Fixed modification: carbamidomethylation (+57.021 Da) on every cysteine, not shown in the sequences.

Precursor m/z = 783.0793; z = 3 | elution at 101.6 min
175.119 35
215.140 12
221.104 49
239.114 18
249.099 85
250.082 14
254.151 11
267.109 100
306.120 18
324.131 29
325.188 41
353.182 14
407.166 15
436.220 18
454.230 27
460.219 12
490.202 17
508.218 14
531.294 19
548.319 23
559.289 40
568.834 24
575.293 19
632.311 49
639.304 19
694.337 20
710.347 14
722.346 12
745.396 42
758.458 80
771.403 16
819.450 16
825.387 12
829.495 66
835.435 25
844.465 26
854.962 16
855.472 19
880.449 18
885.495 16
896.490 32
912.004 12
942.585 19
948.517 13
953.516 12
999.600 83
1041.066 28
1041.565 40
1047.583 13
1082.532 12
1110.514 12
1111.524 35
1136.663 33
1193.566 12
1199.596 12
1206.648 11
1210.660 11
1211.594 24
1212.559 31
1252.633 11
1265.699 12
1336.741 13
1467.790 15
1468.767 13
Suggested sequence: EHGTTLAGLMAEHGIAPLPYLR - 99%
PTMs: none
Theoretical neutral mass: 2346.2154 Da
Mass error: +0.3 ppm
Cleavages seen: 14 of 21
Source protein: Pyrimidine 5'-nucleotidase (Pden_3943, A1B915)
Residues the ladder does not order: E1-H2, T4-L6, G8-L9, P17-L18, P19-L21
Peak assignments:
* 175.12 = y1 +R
* 548.32 = y4 +PYL
* 758.46 = y6 +PL
* 829.50 = y7 +A
* 942.59 = y8 +I
* 999.60 = y9 +G
* 1136.66 = y10 +H
* 568.83 = y10(2+)
* 1265.70 = y11 +E
* 1336.74 = y12 +A
* 1467.79 = y13 +M
* 819.45 = y15(2+) +GL
* 854.96 = y16(2+) +A
* 1041.07 = y20(2+)
* 267.11 = b2 +EH
* 324.13 = b3 +G
* 639.30 = b6 +TTL
* 710.35 = b7 +A
* 880.45 = b9 +GL
* 1082.53 = b11 +MA
* 1211.59 = b12 +E
* 531.29 = y4-NH3
* 953.52 = y18-NH3(2+)
* 249.10 = b2-H2O
* 306.12 = b3-H2O
* 407.17 = b4-H2O
* 508.22 = b5-H2O
* 1193.57 = b12-H2O
* 694.34 = b14-H2O(2+)
* 239.11 = a2
* 215.14 = internal TL
* 1041.57 = y20(2+)+i

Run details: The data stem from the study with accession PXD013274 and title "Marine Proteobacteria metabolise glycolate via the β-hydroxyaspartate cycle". Derived from Paracoccus denitrificans PD1222. The proteins underwent trypsin digestion. Instrument = Q Exactive.